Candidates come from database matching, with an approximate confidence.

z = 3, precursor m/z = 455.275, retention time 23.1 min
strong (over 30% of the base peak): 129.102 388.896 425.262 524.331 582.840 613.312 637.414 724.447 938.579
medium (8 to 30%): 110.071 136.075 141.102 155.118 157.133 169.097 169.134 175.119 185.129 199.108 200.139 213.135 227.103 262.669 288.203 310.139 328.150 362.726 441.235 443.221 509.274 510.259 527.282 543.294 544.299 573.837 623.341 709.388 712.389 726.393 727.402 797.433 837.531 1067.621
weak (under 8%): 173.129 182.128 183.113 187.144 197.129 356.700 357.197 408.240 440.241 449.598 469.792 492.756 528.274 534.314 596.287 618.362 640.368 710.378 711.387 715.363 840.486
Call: KAPETLSLVHLR
Chance of being right: 99%
Modifications: none
Chemical formula: C61H106N18O17
Monoisotopic mass: 1362.7983 Da
Matched intensity: 66%
Backbone bonds with an ion: 11 of 11
Residues the ladder does not order: none
Assigned peaks:
  110.071 imm. H
  141.102 int(AP-CO)
  169.097 int(AP)
  175.119 y1
  182.128 b2-H2O
  183.113 b2-NH3
  199.108 int(PE-CO)
  200.139 b2
  213.135 y3²⁺
  227.103 int(PE)
  262.669 y4²⁺
  288.203 y2
  310.139 int(PET-H2O)
  328.150 int(PET)
  362.726 y6²⁺
  388.896 y10³⁺
  408.240 y3-NH3
  425.262 y3
  441.235 int(PETL)
  449.598 precursor-NH3³⁺
  469.792 y8²⁺
  509.274 b5-H2O
  510.259 b5-NH3
  524.331 y4
  527.282 b5
  534.314 y9²⁺
  573.837 y10-H2O²⁺
  582.840 y10²⁺
  618.362 y11²⁺
  623.341 b6-NH3
  637.414 y5
  640.368 b6
  709.388 b7-H2O
  710.378 b7-NH3
  724.447 y6
  727.402 b7
  837.531 y7
  840.486 b8
  938.579 y8
  1067.621 y9

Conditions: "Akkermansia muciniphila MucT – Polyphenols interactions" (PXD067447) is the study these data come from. The sample under study is from Akkermansia muciniphila ATCC BAA-835. Sample conditions: strain: MucT (ATCC BAA-835); material: cells; medium: basal medium; treatment: vehicle control; time: 12 h. Cleaved with trypsin. Mass spectrometer: Orbitrap Exploris 480. Fragmentation method: HCD.